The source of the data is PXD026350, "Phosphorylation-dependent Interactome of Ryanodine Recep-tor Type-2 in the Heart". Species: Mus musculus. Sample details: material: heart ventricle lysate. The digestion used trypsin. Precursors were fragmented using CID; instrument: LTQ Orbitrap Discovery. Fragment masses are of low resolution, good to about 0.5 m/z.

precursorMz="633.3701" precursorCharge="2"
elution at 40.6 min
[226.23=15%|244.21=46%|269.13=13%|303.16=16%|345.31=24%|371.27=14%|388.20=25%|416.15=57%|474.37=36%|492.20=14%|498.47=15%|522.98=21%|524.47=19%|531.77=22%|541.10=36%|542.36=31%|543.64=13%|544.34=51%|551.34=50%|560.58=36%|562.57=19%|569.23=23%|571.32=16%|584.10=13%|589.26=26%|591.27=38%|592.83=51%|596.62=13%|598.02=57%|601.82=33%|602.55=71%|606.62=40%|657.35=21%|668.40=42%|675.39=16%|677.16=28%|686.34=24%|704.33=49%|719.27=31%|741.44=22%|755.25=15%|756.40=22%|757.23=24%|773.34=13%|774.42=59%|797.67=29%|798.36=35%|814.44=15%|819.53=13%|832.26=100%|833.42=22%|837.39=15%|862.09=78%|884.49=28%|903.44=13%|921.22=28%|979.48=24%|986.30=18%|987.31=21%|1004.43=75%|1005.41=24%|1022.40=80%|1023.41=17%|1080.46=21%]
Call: [Carbamidomethyl]-AGTFKLVFTPK
Estimated confidence: 75%
Runners-up: another sequence or form (confidence 25%)
Annotation: y2 = 244.21; y3 = 345.31; y4 = 492.20; y5 = 591.27; y6 = 704.33; y7 = 832.26; y8 = 979.48; y9 = 1080.46; y9 2+ = 541.10; y10 2+ = 569.23; b6 = 675.39; b7 = 774.42; b9 = 1022.40; y6-H2O = 686.34; y7-H2O = 814.44; b3-H2O = 269.13; b4-H2O = 416.15; b6-H2O = 657.35; b7-H2O = 756.40; b8-H2O = 903.44; y7 iso1 = 833.42; b9 iso1 = 1023.41